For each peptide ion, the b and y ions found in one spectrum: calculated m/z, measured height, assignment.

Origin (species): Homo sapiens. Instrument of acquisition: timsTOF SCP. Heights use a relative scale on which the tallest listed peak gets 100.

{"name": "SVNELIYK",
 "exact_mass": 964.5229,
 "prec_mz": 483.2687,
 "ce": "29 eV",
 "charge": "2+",
 "masses": [301.151, 310.176, 423.260, 430.193, 536.344, 543.277, 665.387, 779.430],
 "heights": [30, 73, 64, 21, 53, 31, 37, 100],
 "annotation": ["b3+", "y2+", "y3+", "b4+", "y4+", "b5+", "y5+", "y6+"]}

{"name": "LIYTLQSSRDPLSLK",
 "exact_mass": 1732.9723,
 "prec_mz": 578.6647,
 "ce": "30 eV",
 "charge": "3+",
 "masses": [347.229, 557.366, 622.354, 672.878, 754.409, 915.526, 1130.616],
 "heights": [46, 60, 66, 73, 100, 64, 47],
 "annotation": ["y3+", "y5+", "y11++", "y12++", "y13++", "y8+", "y10+"]}

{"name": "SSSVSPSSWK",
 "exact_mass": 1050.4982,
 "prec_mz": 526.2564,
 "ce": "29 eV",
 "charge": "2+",
 "masses": [333.192, 420.224, 604.309, 691.341, 790.409, 877.441],
 "heights": [100, 37, 80, 57, 69, 87],
 "annotation": ["y2+", "y3+", "y5+", "y6+", "y7+", "y8+"]}

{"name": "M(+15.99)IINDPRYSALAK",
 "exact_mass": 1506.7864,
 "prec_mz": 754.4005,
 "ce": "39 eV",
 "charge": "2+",
 "masses": [261.127, 374.211, 603.281, 905.520, 1247.674],
 "heights": [79, 100, 96, 82, 57],
 "annotation": ["b2+", "b3+", "b5+", "y8+", "y11+"]}

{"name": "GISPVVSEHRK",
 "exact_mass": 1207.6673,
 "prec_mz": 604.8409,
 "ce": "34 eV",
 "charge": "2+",
 "masses": [258.145, 355.198, 569.315, 640.366, 656.347, 755.416, 854.484, 951.537],
 "heights": [100, 37, 66, 90, 37, 92, 22, 86],
 "annotation": ["b3+", "b4+", "y4+", "b7+", "y5+", "y6+", "y7+", "y8+"]}

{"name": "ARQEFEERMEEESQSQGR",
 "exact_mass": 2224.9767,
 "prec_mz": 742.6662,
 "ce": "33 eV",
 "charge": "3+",
 "masses": [228.146, 356.204, 662.322, 668.799, 733.320, 761.358, 920.407, 1180.490],
 "heights": [34, 54, 100, 51, 61, 54, 41, 16],
 "annotation": ["b2+", "b3+", "y6+", "y11++", "y12++", "b6+", "y8+", "y10+"]}

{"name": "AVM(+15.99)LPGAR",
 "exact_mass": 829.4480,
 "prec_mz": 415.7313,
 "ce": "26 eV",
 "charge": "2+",
 "masses": [303.178, 318.148, 400.230, 513.314, 585.307, 660.350, 759.418],
 "heights": [52, 37, 37, 100, 25, 42, 34],
 "annotation": ["y3+", "b3+", "y4+", "y5+", "b6+", "y6+", "y7+"]}